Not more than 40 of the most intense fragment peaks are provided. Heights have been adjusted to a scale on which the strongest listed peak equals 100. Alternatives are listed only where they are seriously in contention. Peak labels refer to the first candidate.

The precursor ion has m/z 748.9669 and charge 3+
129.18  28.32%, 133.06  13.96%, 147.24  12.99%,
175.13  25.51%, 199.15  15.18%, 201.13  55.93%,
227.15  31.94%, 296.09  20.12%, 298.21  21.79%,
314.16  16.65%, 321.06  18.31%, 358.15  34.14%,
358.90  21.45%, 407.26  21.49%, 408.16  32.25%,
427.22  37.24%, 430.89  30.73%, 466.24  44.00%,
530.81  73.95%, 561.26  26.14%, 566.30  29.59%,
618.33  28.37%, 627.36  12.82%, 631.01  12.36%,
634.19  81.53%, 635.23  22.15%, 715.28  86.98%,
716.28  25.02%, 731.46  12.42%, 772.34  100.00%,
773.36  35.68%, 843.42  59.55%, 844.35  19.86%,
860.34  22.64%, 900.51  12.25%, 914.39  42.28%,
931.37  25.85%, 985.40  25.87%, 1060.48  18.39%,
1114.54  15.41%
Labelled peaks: y1+ +R = 175.13 | y4+ +PC[+57.0215]E = 561.26 | y5+ +G = 618.33 | y6+ +P = 715.28 | y6++ = 358.15 | y7+ +G = 772.34 | y8+ +A = 843.42 | y9+ +A = 914.39 | y10+ +A = 985.40 | y11+ +E = 1114.54 | b2+ +C[+57.0215]C[+57.0215] = 321.06 | b3+ +S = 408.16 | b5+ +PE = 634.19 | b7+ +PE = 860.34 | b7++ = 430.89 | b8+ +A = 931.37 | b8++ = 466.24 | b9+ +E = 1060.48 | b9++ = 530.81 | b10++ +A = 566.30 | b11++ +E = 631.01 | a1+ = 133.06 | b5+ isotope = 635.23 | y6+ isotope = 716.28 | y7+ isotope = 773.36 | y8+ isotope = 844.35
Match: C[+57.0215]C[+57.0215]SPEPEAEAEAAAGPGPC[+57.0215]ER
Confidence: almost certain
Other contenders: none close
Modifications: carbamidomethylation on C1, carbamidomethylation on C2 and carbamidomethylation on C19; Chemical formula: C88H137N27O36S3; Precursor error: -4.1 ppm; Bond coverage: 15 of 20; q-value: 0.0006; Species: Homo sapiens; Precursor neutral mass: 2243.879 Da

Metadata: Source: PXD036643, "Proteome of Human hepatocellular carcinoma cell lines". Taxon: Homo sapiens. Conditions of this sample: run type: fraction series; strain: HCCLM3; material: cultured cells; health: hepatocellular carcinoma; medium: DMEM with 10% fetal bovine serum; extract: whole-cell lysate tryptic peptides, high-pH reversed-phase fractionated; fraction: 1. Protein cleavage by trypsin. Instrument: Q Exactive HF (fragmentation by HCD). Fragment masses are of low resolution, good to about 0.5 m/z.